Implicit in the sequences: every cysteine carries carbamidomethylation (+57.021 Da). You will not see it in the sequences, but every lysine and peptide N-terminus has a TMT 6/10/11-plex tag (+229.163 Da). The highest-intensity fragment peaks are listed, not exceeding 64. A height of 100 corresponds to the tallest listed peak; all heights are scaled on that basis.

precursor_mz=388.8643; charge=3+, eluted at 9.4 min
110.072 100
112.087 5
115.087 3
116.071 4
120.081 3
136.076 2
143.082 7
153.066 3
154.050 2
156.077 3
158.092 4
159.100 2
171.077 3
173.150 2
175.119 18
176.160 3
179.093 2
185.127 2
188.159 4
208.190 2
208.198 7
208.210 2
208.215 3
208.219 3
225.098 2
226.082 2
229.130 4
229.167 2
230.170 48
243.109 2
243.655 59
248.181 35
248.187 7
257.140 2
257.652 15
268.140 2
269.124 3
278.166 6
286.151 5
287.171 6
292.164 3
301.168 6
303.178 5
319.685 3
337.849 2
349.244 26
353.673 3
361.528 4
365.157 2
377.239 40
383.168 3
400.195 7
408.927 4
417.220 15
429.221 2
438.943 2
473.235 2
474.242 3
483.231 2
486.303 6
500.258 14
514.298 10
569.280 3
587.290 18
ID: FHSM(+15.99)NQR, probability 99%
Molecular formula: C46[13C]4H78N15[15N]O14S
Precursor mass error: +0.2 ppm
Backbone bonds with an ion: 6 of 6
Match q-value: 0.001
Protein match: Epidermal growth factor receptor kinase substrate 8-like protein 2 (EPS8L2, Q9H6S3)
Residues: 704-710
Observed mass: 1163.571 Da
Residues whose order the peaks leave open: none
Peak assignments:
- y1, 175.119
- y2, 303.178
- y3, 417.220
- b1, 377.239
- b2, 514.298
- b2²⁺, 257.652
- b3²⁺, 301.168
- y1-NH3, 158.092
- y2-NH3, 286.151
- y3-NH3, 400.195
- y4-CH4SO, 500.258
- y5-CH4SO, 587.290
- b3-H2O²⁺, 292.164
- a1, 349.244
- a2, 486.303
- internal-HS, 225.098
- internal-NQ, 243.109
- H immonium, 110.072
- R-NH3 immonium, 112.087
- F immonium, 120.081
- tag ion, 230.170

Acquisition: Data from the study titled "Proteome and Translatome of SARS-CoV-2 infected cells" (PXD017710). The sample derives from Homo sapiens. Recorded for this sample: run type: fraction series; material: cells; fraction: 6. The digest was prepared with trypsin. Instrument: Q Exactive HF, HCD.